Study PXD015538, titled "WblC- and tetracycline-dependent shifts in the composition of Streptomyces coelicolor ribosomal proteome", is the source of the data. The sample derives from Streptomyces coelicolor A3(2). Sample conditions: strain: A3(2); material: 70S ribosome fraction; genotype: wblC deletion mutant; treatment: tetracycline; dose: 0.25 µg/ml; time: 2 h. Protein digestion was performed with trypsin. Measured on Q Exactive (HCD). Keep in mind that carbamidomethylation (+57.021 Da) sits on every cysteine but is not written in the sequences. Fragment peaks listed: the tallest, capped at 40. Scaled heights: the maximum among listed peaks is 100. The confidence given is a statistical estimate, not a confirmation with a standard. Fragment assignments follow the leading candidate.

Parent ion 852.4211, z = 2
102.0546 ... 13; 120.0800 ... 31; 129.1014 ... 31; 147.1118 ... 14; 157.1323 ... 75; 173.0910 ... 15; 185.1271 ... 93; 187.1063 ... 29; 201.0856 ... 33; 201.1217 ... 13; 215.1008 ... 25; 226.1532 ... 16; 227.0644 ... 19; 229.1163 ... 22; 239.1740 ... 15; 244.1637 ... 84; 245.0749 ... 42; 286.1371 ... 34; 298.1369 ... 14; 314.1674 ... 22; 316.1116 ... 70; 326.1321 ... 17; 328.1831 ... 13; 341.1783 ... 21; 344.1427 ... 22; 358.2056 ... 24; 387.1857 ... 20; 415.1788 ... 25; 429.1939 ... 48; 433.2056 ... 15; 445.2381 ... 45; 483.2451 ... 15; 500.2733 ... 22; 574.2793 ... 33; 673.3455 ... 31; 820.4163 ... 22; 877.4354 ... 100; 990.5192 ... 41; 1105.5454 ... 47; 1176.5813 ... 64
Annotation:
147.1118: y1
244.1637: y2
358.2056: y3
445.2381: y4
574.2793: y5
673.3455: y6
820.4163: y7
877.4354: y8
990.5192: y9
1105.5454: y10
1176.5813: y11
185.1271: b2
314.1674: b3
429.1939: b4
129.1014: y1-H2O
226.1532: y2-H2O
341.1783: y3-NH3
157.1323: a2
173.0910: int AE-CO
187.1063: int DV-CO
201.0856: int AE
201.1217: int DL-CO
215.1008: int DV
227.0644: int ED-H2O
229.1163: int DL
245.0749: int ED
286.1371: int DVA
316.1116: int AED
326.1321: int EDV-H2O
344.1427: int EDV
415.1788: int AEDV
433.2056: int DLGF
102.0546: E immonium
120.0800: F immonium
Putative peptide: LAEDVADLGFVESNPK (99%)
Formula: C75H118N18O27; Calculated monoisotopic mass: 1702.8414 Da; Protein match: Translation initiation factor IF-3 (infC, O88060); Location: 140-155; Species: Streptomyces coelicolor; Measured neutral mass: 1702.828 Da